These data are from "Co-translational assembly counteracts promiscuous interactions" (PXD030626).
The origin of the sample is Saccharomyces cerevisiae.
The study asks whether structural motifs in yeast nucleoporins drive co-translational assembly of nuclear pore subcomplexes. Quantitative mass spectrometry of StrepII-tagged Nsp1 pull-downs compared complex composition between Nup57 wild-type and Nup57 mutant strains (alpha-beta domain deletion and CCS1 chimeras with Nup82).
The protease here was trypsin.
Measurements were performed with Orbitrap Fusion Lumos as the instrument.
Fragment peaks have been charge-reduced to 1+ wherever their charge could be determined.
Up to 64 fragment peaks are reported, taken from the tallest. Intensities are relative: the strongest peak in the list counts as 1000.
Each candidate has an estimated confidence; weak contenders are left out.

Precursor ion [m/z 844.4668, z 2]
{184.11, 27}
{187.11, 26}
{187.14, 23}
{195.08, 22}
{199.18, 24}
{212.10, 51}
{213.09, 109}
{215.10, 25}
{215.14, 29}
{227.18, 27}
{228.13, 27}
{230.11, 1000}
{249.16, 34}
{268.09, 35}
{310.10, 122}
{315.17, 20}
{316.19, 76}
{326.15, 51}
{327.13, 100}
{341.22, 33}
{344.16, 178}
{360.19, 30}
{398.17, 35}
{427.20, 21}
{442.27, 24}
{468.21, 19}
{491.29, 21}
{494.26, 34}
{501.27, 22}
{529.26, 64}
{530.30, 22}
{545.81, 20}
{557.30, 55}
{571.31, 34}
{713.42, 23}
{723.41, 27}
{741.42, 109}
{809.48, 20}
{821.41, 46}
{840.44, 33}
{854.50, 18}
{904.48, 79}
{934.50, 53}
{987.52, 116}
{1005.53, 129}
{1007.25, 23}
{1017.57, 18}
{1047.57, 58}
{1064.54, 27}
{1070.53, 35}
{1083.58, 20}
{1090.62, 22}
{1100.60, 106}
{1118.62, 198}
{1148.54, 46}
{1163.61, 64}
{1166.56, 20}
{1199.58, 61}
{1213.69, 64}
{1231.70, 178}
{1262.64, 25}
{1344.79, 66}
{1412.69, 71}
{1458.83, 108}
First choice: ALKEEGIYTILINPN
ID confidence: high
Elemental formula: C77H126N18O24
Precursor error: -0.1 ppm
Bonds covered: 9 of 14
Organism: Saccharomyces cerevisiae
Precursor neutral mass: 1686.919 Da
Residues the ladder does not order: A1-E4, G6-I7, P14-N15
Labelled peaks:
187.14  int. TI-28
199.18  int. IL-28
212.10  y2-18
213.09  y2-17
215.14  int. TI
227.18  int. IL
228.13  int. IN
230.11  y2
326.15  y3-18
327.13  y3-17
341.22  int. LIN
344.16  y3
442.27  b4
491.29  int. IYTI
494.26  b9-18^2+
571.31  b5
713.42  a7
723.41  b7-18
741.42  b7
904.48  b8
987.52  b9-18
1005.53  b9
1090.62  a10
1100.60  b10-18
1118.62  b10
1213.69  b11-18
1231.70  b11
1344.79  b12
1458.83  b13